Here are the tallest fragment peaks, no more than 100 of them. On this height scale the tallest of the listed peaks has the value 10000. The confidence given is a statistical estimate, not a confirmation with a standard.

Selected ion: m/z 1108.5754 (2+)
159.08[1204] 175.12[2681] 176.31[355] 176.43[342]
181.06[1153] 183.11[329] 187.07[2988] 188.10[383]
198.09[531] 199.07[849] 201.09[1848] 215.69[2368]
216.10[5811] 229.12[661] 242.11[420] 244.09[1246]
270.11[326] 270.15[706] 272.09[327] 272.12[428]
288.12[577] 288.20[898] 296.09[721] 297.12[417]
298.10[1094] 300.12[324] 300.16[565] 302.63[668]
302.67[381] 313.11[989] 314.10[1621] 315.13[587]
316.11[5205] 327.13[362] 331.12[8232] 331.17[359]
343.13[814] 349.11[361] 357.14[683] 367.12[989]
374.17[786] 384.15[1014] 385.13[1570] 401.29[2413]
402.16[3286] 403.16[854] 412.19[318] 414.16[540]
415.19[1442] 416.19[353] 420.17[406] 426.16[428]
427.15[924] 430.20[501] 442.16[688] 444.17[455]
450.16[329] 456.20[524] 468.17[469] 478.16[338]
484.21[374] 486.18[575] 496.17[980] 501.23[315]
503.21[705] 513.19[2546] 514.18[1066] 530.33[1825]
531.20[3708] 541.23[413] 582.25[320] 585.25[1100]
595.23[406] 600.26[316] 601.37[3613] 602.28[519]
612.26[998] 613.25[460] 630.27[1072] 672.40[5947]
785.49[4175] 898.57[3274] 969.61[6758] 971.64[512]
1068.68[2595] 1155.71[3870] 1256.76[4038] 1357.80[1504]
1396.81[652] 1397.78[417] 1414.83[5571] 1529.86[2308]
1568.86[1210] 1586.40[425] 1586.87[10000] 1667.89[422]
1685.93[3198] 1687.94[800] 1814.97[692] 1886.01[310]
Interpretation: SQDAEVGDGTTSVALLAAELLR - 99%
Chemical formula: C93H158N26O36
Calculated mass: 2215.1332 Da
Bonds covered: 20 of 21
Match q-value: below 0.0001
Precursor neutral mass: 2215.136 Da
Interpreted peaks:
  175.12 y1+
  288.20 y2+
  401.29 y3+
  530.33 y4+
  601.37 y5+
  672.40 y6+
  785.49 y7+
  898.57 y8+
  969.61 y9+
  1068.68 y10+
  1155.71 y11+
  1256.76 y12+
  1357.80 y13+
  1414.83 y14+
  1529.86 y15+
  1586.87 y16+
  1685.93 y17+
  1886.01 y19+
  216.10 b2+
  331.12 b3+
  402.16 b4+
  531.20 b5+
  630.27 b6+
  1396.81 y14-H2O+
  1568.86 y16-H2O+
  198.09 b2-H2O+
  199.07 b2-NH3+
  313.11 b3-H2O+
  314.10 b3-NH3+
  384.15 b4-H2O+
  513.19 b5-H2O+
  514.18 b5-NH3+
  612.26 b6-H2O+
  188.10 a2+
  374.17 a4+
  503.21 a5+
  602.28 a6+
  159.08 internal GT
  187.07 internal DA
  201.09 internal AE
  229.12 internal EV
  244.09 internal QD
  272.12 internal VGD
  298.10 internal DAE-H2O
  300.16 internal AEV
  315.13 internal QDA
  316.11 internal DAE

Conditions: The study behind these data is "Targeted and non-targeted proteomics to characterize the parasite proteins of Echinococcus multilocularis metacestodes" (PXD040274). Taxonomy: Echinococcus multilocularis. Sample details: material: metacestode vesicle tissue; method: nanoLC C18, Q Exactive, data-dependent label-free. Proteolytic enzyme: trypsin. For these spectra the fragmentation method was HCD.